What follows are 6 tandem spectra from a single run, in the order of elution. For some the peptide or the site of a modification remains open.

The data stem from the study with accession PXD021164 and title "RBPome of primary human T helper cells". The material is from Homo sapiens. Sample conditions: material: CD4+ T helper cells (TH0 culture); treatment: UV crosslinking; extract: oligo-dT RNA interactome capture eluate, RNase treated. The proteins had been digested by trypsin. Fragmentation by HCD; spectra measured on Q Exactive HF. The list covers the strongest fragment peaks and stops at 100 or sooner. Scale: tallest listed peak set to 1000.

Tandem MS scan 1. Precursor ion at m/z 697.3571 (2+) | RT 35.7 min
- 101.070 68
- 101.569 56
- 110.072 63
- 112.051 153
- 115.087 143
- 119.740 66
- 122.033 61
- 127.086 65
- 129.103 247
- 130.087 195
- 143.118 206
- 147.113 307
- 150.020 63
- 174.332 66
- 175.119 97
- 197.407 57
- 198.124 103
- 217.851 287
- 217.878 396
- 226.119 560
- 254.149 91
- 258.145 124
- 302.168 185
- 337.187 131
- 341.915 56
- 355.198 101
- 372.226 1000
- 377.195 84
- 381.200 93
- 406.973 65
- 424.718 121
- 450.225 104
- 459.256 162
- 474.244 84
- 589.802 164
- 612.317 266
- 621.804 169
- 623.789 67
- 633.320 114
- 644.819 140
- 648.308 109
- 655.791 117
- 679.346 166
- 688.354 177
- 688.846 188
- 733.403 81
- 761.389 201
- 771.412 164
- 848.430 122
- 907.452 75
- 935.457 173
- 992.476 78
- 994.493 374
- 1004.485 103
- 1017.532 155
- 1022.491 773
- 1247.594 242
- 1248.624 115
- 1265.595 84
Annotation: 147.11 -> y1 +K; 372.23 -> y3 +PQ; 459.26 -> y4 +S; 633.32 -> y6 +SS; 1017.53 -> y10; 377.20 -> b2 +[Carbamidomethyl]-RY; 474.24 -> b3 +P; 648.31 -> b5 +SS; 761.39 -> b6 +I; 381.20 -> b6++; 848.43 -> b7 +S; 424.72 -> b7++; 935.46 -> b8 +S; 1022.49 -> b9 +S; 1247.59 -> b11 +PQ; 129.10 -> y1-H2O; 130.09 -> y1-NH3; 258.15 -> y2-NH3; 355.20 -> y3-NH3; 1004.49 -> b9-H2O; 733.40 -> a6; 994.49 -> a9; 688.35 -> prec-H2O++; 688.85 -> prec-NH3++; 198.12 -> internal PQ-CO; 226.12 -> internal PQ; 101.07 -> imm(Q)
First choice: [Carbamidomethyl]-RYPSSISSSPQK [65%] or something unlisted [35%]

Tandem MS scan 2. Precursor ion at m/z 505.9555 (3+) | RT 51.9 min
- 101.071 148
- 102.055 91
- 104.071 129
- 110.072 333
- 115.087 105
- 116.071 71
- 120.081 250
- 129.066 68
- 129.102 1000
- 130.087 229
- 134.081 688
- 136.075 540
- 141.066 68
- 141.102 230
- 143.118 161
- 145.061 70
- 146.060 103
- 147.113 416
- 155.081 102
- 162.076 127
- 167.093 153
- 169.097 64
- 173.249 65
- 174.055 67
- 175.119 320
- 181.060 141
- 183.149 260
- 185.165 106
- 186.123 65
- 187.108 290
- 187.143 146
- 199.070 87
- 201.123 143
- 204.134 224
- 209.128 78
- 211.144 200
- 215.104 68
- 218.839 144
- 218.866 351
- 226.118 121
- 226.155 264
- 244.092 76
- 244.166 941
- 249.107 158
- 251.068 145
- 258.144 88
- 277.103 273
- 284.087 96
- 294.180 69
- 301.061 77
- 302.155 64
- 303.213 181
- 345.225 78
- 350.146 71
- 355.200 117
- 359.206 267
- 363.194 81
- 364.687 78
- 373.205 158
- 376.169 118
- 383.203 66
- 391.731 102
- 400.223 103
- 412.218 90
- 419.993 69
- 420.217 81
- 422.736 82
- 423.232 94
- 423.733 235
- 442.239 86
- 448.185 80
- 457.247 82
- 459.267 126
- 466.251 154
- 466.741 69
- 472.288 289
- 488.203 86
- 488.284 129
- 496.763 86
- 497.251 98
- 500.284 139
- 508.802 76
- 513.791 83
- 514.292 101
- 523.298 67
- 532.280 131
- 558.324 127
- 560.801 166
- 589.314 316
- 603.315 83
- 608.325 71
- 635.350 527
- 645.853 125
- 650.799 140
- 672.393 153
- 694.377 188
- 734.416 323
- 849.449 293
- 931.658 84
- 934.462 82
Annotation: 147.11 -> y1 +K; 244.17 -> y2 +P; 373.21 -> y3 +E; 187.11 -> y3++; 672.39 -> y6 +SIV; 589.31 -> y10++; 645.85 -> y11++ +L; 694.38 -> y12++ +P; 226.16 -> b2 +KP; 422.74 -> b7++; 466.25 -> b8++ +S; 129.10 -> y1-H2O; 130.09 -> y1-NH3; 355.20 -> y3-H2O; 532.28 -> y9-NH3++; 209.13 -> b2-NH3; 364.69 -> b6-NH3++; 457.25 -> b8-H2O++; 513.79 -> b9-H2O++; 500.28 -> prec-NH3+++; 102.06 -> imm(E); 110.07 -> imm(H); 514.29 -> b9-H2O++ isotope
First choice: KPLPDH[Carbamidomethyl]VSIVEPK [55%] or KPLPD[Carbamidomethyl]HVSIVEPK [15%] or something unlisted [30%]

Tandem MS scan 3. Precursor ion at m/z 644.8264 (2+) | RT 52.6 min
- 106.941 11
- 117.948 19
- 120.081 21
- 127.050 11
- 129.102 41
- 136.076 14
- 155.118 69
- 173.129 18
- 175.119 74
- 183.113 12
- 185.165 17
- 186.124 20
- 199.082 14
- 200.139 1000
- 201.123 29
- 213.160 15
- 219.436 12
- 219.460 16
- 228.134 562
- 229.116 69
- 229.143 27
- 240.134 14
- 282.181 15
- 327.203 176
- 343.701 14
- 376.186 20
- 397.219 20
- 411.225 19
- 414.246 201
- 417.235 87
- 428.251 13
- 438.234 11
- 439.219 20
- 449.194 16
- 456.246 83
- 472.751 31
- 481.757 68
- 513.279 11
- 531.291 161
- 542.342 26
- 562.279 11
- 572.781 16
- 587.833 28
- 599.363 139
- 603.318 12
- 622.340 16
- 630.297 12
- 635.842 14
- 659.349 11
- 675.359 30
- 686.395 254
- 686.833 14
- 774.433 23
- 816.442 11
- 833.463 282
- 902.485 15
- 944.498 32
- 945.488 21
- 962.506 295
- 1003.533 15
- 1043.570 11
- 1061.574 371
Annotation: 175.12 -> y1 +R; 449.19 -> y3 +NC[Carbamidomethyl]; 562.28 -> y4 +I; 675.36 -> y5 +L; 774.43 -> y6 +V; 902.49 -> y7 +Q; 1003.53 -> y8 +T
First choice: [Carbamidomethyl]-NNTQVLINC[Carbamidomethyl]R [40%] or something unlisted [60%]

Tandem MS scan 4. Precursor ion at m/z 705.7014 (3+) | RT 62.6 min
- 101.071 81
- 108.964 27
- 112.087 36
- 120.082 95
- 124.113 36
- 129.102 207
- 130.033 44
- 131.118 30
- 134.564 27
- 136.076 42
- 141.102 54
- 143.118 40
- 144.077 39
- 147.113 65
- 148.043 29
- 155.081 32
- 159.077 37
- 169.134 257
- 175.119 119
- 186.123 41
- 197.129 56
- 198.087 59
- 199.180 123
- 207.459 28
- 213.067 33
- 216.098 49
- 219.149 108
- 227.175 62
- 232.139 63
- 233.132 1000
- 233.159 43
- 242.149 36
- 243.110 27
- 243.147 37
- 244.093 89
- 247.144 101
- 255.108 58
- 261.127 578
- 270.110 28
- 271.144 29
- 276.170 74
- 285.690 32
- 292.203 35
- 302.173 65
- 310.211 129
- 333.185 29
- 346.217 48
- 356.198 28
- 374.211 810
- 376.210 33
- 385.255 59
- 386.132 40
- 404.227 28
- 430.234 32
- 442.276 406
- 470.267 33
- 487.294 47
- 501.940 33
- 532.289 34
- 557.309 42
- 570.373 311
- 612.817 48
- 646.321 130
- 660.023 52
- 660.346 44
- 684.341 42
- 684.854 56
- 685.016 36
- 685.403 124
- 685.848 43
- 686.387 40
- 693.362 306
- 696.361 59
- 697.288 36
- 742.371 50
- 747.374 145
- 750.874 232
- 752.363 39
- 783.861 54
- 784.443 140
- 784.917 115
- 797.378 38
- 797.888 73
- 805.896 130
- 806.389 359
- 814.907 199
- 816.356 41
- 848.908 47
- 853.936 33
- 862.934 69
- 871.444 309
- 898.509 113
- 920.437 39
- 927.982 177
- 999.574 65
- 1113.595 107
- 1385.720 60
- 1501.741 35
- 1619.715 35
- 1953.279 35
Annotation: 175.12 -> y1 +R; 385.26 -> y3 +PL; 570.37 -> y4 +K[Carbamidomethyl]; 285.69 -> y4++; 685.40 -> y5 +D; 898.51 -> y7 +NV; 1113.60 -> y9 +NT; 557.31 -> y9++; 1385.72 -> y12 +GSQ; 693.36 -> y12++; 750.87 -> y13++ +D; 814.91 -> y14++ +Q; 871.44 -> y15++ +I; 927.98 -> y16++ +L; 261.13 -> b2 +M[Oxidation]I; 374.21 -> b3 +L; 487.29 -> b4 +I; 612.82 -> y10-NH3++; 684.85 -> y12-NH3++; 805.90 -> y14-H2O++; 806.39 -> y14-NH3++; 862.93 -> y15-NH3++; 197.13 -> b2-CH4SO; 310.21 -> b3-CH4SO; 356.20 -> b3-H2O; 233.13 -> a2; 346.22 -> a3; 198.09 -> internal SQ-H2O; 199.18 -> internal IL-CO; 216.10 -> internal SQ; 227.18 -> internal IL; 242.15 -> internal IQ; 243.11 -> internal QN; 244.09 -> internal QD; 101.07 -> imm(Q); 112.09 -> imm(R-NH3)
First choice: M[Oxidation]ILIQDGSQNTNVDK[Carbamidomethyl]PLR [60%] or something unlisted [40%]

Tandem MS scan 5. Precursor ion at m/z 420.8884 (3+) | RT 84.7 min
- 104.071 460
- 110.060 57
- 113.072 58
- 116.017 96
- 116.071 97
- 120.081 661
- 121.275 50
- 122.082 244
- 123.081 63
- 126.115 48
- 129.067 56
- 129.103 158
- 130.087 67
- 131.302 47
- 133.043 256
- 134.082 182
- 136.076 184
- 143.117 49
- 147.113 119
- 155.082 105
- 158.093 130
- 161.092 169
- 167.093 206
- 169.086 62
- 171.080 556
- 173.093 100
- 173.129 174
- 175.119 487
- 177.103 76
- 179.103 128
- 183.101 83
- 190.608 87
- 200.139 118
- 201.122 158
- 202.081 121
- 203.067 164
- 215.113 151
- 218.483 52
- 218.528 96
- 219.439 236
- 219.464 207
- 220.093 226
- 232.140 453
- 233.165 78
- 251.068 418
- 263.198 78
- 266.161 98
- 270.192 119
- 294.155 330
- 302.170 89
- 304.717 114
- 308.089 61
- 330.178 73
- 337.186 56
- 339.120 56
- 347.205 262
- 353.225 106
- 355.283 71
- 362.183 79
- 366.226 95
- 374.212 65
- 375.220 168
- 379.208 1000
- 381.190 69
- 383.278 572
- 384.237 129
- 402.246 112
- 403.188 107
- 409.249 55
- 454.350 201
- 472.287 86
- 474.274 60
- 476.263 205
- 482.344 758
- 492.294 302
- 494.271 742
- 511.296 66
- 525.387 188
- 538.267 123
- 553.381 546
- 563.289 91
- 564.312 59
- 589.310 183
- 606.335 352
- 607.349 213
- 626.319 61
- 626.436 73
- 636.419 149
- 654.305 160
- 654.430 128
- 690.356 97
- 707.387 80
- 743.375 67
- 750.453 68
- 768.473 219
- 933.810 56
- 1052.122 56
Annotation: 175.12 -> y1 +R; 347.21 -> y3 +TA; 607.35 -> y5 +IF; 294.16 -> b2 +H[Carbamidomethyl]V; 381.19 -> b3 +S; 494.27 -> b4 +L; 654.31 -> b5 +C[Carbamidomethyl]; 158.09 -> y1-NH3; 330.18 -> y3-NH3; 476.26 -> b4-H2O; 167.09 -> a1; 266.16 -> a2; 120.08 -> imm(F); 133.04 -> imm(C(cam))
First choice: H[Carbamidomethyl]VSLC[Carbamidomethyl]IFTAR [65%] or [Carbamidomethyl]-HVSLC[Carbamidomethyl]IFTAR [5%] or something unlisted [30%]

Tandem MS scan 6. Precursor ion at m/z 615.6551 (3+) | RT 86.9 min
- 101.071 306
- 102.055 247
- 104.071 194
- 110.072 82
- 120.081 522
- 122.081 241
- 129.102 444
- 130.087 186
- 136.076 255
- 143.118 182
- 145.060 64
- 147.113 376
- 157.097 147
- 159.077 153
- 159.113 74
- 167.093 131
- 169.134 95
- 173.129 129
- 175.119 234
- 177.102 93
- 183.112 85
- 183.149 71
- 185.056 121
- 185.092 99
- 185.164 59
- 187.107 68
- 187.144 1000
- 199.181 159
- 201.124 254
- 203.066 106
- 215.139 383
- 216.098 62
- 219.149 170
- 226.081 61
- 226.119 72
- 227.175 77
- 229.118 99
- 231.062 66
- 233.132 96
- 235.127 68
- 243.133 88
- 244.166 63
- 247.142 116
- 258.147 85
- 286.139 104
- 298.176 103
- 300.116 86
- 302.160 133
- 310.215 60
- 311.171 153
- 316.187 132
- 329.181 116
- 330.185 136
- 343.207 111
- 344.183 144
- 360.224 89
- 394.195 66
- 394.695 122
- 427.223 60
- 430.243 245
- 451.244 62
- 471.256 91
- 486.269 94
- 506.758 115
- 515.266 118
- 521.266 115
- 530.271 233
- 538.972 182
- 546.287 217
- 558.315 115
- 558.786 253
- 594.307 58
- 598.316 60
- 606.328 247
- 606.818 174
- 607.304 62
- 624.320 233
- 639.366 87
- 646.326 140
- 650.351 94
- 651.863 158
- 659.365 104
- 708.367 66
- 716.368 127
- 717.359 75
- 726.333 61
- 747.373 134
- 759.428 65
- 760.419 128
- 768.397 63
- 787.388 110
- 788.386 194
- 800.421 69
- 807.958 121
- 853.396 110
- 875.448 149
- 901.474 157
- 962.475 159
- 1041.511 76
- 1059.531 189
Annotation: 147.11 -> y1 +K; 360.22 -> y3 +NV; 546.29 -> y4 +E[Carbamidomethyl]; 760.42 -> y6 +TI; 875.45 -> y7 +D; 962.48 -> y8 +S; 1059.53 -> y9 +P; 530.27 -> y9++; 215.14 -> b2 +TI; 316.19 -> b3 +T; 558.32 -> b5 +LE; 129.10 -> y1-H2O; 130.09 -> y1-NH3; 521.27 -> y9-H2O++; 298.18 -> b3-H2O; 639.37 -> b6-H2O; 187.14 -> a2; 300.12 -> internal PSD; 344.18 -> internal TLE; 102.06 -> imm(E)
First choice: TITLEVEPSDTIE[Carbamidomethyl]NVK [90%]
Precursor mass error: +1.1 ppm
Bond coverage: 10 of 15